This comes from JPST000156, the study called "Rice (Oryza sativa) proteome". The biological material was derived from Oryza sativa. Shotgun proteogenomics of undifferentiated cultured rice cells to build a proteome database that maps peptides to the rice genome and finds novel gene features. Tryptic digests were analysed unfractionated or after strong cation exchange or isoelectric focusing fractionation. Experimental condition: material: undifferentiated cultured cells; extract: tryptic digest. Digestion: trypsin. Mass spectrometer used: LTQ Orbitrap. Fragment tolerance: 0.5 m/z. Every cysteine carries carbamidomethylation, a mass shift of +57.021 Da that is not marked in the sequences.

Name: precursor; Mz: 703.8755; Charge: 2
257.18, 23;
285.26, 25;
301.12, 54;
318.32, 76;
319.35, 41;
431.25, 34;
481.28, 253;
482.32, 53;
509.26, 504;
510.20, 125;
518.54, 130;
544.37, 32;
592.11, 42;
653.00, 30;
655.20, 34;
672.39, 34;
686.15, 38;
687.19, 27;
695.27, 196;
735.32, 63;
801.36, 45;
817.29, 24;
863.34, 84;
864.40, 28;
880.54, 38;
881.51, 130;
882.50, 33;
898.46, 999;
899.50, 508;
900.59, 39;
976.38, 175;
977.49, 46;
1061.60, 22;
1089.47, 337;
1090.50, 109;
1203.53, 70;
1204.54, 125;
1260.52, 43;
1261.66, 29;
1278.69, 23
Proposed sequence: (pyro)-QLFHPEQLINGK
Est. probability: 0.99
Lower-ranked matches: none
Mods: cyclisation to pyroglutamate on the N-terminus
Chemical formula: C65H99N17O18
Calculated mass: 1405.7354 Da
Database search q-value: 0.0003
Neutral mass: 1405.736 Da
Residues whose order the peaks leave open: Q1-F3
Annotated peaks: y4 = 431.25, y5 = 544.37, y6 = 672.39, y7 = 801.36, y8 = 898.46, y9++ = 518.54, b4 = 509.26, b6 = 735.32, b7 = 863.34, b8 = 976.38, b9 = 1089.47, b10 = 1203.53, b11 = 1260.52, y3-NH3 = 301.12, y8-H2O = 880.54, y8-NH3 = 881.51, y11-NH3 = 1278.69, a4 = 481.28, a9 = 1061.60, b4 isotope = 510.20, b7 isotope = 864.40, y8-NH3 isotope = 882.50, y8 isotope = 899.50, b8 isotope = 977.49, b9 isotope = 1090.50, b11 isotope = 1261.66